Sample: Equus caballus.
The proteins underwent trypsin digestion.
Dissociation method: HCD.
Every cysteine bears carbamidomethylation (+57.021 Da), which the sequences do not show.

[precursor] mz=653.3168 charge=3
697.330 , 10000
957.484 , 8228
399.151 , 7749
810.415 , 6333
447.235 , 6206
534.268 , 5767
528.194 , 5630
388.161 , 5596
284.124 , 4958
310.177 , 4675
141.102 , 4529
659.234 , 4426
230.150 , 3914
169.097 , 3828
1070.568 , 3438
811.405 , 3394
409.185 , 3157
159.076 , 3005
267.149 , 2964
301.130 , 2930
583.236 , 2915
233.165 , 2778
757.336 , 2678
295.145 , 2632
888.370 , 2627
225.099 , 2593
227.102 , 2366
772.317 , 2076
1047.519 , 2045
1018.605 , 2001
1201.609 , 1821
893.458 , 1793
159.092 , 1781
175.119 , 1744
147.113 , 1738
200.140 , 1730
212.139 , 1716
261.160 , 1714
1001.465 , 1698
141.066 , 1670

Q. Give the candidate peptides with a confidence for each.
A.
  TKPADDEMLFIYSHYK (99%)

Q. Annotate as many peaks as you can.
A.
| m/z | ion |
|---|---|
| 141.102 | PA-28 internal |
| 147.113 | y(1) |
| 169.097 | PA internal |
| 212.139 | b(2)-18 |
| 225.099 | SH internal |
| 230.150 | b(2) |
| 233.165 | LF-28 internal |
| 261.160 | LF internal |
| 284.124 | PAD internal |
| 301.130 | HY internal |
| 310.177 | y(2) |
| 388.161 | YSH internal |
| 399.151 | PADD internal |
| 447.235 | y(3) |
| 528.194 | PADDE internal |
| 534.268 | y(4) |
| 659.234 | PADDEM internal |
| 697.330 | y(5) |
| 757.336 | b(7) |
| 810.415 | y(6) |
| 888.370 | b(8) |
| 957.484 | y(7) |
| 1001.465 | b(9) |
| 1070.568 | y(8) |
| 1201.609 | y(9) |